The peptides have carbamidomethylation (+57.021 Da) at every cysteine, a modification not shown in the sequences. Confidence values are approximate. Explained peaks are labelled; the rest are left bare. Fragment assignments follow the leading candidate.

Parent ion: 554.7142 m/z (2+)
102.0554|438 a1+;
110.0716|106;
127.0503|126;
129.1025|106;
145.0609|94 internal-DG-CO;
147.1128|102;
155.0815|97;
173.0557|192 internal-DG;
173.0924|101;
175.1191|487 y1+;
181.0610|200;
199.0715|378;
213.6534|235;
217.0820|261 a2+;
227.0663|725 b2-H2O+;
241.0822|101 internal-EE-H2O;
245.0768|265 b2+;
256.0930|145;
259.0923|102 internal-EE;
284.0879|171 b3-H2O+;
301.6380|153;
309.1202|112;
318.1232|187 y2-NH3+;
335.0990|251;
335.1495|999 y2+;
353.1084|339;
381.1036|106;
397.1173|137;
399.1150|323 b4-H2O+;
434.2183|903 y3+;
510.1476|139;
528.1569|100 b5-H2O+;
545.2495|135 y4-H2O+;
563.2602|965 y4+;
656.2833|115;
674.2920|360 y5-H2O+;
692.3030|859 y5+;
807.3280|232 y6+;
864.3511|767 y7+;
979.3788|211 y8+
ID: EDGDEEVCR [confident, 99%]
Modified residues: only the fixed ones | Formula: C41H65N13O21S | Theoretical neutral mass: 1107.4139 Da | Intensity explained: 75% | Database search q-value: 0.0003 | Residues the ladder does not order: none

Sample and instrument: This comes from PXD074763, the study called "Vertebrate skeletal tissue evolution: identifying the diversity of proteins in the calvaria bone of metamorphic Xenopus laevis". Sampled organism(s): Xenopus laevis. Sample conditions: material: calvaria bone (frontoparietal); time: stage NF60 (metamorphic tadpole). Cleaved with trypsin. Acquisition details: instrument Q Exactive HF-X, fragmentation HCD.